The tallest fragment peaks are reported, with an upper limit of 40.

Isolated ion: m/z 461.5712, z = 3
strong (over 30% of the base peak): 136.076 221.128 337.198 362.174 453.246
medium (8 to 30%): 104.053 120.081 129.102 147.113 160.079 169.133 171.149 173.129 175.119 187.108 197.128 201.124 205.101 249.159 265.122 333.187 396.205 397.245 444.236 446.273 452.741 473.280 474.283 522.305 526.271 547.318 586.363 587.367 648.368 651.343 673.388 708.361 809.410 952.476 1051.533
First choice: MTVVSDAQEFKK
Probability: 90%
Other candidates: none close
Precursor mass error: +0.4 ppm
Intensity explained: 16%
Protein's organism: Psylliodes chrysocephalus
Neutral mass: 1381.692 Da
Explained peaks: y8 952.476; M immonium 104.053; a2 205.101; y1-H2O 129.102; y9++ 526.271; y1 147.113; y9 1051.533; F immonium 120.081
Likely co-fragmented peptide: QFTTLTGR [z=2] - y1 175.119; y3 333.187; y4 446.273; y5 547.318; y6 648.368

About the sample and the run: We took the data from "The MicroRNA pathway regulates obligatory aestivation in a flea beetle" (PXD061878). The sample under study is from Psylliodes chrysocephalus. Sample conditions: material: whole body, adult females (pool of 4). Cleaved with trypsin. How were the spectra acquired? On Q Exactive, using HCD.